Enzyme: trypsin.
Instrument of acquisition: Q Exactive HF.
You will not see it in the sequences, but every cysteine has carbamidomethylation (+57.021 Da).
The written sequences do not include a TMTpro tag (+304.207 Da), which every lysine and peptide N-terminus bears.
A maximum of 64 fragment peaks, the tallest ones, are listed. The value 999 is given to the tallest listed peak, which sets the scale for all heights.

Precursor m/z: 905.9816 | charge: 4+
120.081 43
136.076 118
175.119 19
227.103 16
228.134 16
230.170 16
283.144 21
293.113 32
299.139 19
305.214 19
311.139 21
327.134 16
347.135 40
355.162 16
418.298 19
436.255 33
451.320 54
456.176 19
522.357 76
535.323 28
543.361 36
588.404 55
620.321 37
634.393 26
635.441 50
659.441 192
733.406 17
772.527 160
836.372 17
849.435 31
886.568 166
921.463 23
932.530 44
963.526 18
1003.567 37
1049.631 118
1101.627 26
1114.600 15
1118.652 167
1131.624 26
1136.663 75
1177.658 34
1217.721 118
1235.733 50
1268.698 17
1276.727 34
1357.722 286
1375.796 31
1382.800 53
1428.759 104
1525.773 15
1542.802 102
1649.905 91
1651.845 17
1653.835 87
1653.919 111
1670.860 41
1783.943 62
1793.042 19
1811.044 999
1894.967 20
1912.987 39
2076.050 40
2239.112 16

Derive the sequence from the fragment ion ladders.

For precursor m/z 905.9816 and charge 4+: neutral mass 3619.897 Da.

We read the y series from the C-terminus, starting from water plus a proton (19.018):
y1 451.320: +432.302 = K(+304.21)
y2 522.357: +71.037 = A
y3 635.441: +113.084 = L/I
y5 932.530: +297.089 = possibly C(+57.02) + H
y6 1003.567: +71.037 = A
y7 1131.624: +128.057 = Q
y9 1357.722: +226.098 = possibly E + P
y10 1428.759: +71.037 = A
y11 1542.802: +114.043 = N
y12 1670.860: +128.058 = Q
y13 1783.943: +113.083 = L/I
y14 1912.987: +129.044 = E
y15 2076.050: +163.063 = Y
y16 2239.112: +163.062 = Y
Delta (MH+ - last y): 1381.79 = an unassigned stretch

The b ions, taken from the N-terminus, build up from a proton (1.007):
b1 418.298: +417.291 = L/I with the terminal +304.21
b3 588.404: +170.106 = possibly A + V, or G + L/I
b4 659.441: +71.037 = A
b5 772.527: +113.086 = L/I
b6 886.568: +114.041 = N
b7 1049.631: +163.063 = Y
b8 1136.663: +87.032 = S
b9 1235.733: +99.070 = V
b10 1382.800: +147.067 = F

Result: L<gap 170.106>ALNYSVFYYELQNA<gap 226.098>QA<gap 297.089>LAK, incomplete where a mass is shown. I and L are not distinguished.

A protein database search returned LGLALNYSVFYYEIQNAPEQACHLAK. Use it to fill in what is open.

170.106: GL, 170.106 by calculation
226.098: PE, 226.095 by calculation
297.089: C(+57.02)H, 297.090 by calculation
The peptide's calculated mass is 3619.899 Da.

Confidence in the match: confident, 99%
Annotated peaks: {"120.081": "F immonium", "136.076": "Y immonium", "227.103": "PE internal", "228.134": "LN internal", "283.144": "FY-CO internal", "293.113": "YE internal", "299.139": "YY-CO internal", "305.214": "tag ion", "311.139": "FY internal", "327.134": "YY internal", "355.162": "PEQ internal", "418.298": "b1+", "451.320": "y1+", "456.176": "YYE internal", "522.357": "y2+", "588.404": "b3+", "635.441": "y3+", "659.441": "b4+", "772.527": "b5+", "886.568": "b6+", "932.530": "y5+", "1003.567": "y6+", "1049.631": "b7+", "1114.600": "y7-NH3+", "1118.652": "b8-H2O+", "1131.624": "y7+", "1136.663": "b8+", "1217.721": "b9-H2O+", "1235.733": "b9+", "1357.722": "y9+", "1382.800": "b10+", "1428.759": "y10+", "1525.773": "y11-NH3+", "1542.802": "y11+", "1653.835": "y12-NH3+", "1670.860": "y12+", "1783.943": "y13+", "1894.967": "y14-H2O+", "1912.987": "y14+", "2076.050": "y15+", "2239.112": "y16+"}
Probably co-isolated: MVVTLTFGDVVAVR, charge 2, m/z 906.03; its peaks: y1+ 175.119, b2+ 535.323, y5+ 543.361, b3+ 634.393, y9+ 963.526, y11+ 1177.658, y12+ 1276.727, y13+ 1375.796